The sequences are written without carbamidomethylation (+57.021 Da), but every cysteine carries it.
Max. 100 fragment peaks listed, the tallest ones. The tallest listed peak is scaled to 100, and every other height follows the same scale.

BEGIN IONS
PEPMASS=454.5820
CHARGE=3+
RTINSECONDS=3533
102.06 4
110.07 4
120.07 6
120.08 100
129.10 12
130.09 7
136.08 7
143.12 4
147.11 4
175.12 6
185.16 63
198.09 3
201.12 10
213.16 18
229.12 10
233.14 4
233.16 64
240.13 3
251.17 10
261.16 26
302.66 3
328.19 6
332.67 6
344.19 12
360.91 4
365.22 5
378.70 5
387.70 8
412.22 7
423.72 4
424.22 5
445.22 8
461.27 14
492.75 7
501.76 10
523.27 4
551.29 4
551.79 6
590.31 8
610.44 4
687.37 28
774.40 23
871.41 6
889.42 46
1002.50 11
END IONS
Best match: FLVIDSPEGKEK [99%]
Mods: none
Molecular formula: C62H100N14O20
Explained intensity: 85%
Bond coverage: 8 of 11
Taxon: Bacillus atrophaeus
Neutral mass: 1360.724 Da
Residues whose order the peaks leave open: F1-L2, G9-E11
Peak annotations: 102.06 [immonium E], 120.08 [immonium F], 129.10 [y1-H2O], 130.09 [y1-NH3], 147.11 [y1], 185.16 [LV-CO internal], 201.12 [ID-CO internal], 213.16 [LV internal], 229.12 [ID internal], 233.16 [a2], 261.16 [b2], 328.19 [VID internal], 344.19 [y6++], 378.70 [y7-H2O++], 387.70 [y7++], 412.22 [PEGK internal], 445.22 [y8++], 461.27 [y4], 492.75 [y9-H2O++], 501.76 [y9++], 551.29 [y10++], 590.31 [y5], 687.37 [y6], 774.40 [y7], 871.41 [y8-H2O], 889.42 [y8], 1002.50 [y9]

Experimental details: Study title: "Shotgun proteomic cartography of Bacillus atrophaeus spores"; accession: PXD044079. The biological source of the sample is Bacillus atrophaeus ATCC 9372. The sample: strain: ATCC 9372; material: spores; extract: SDS-PAGE single band, trypsin digest. The peptides result from digestion with trypsin. Data were collected on Q Exactive HF.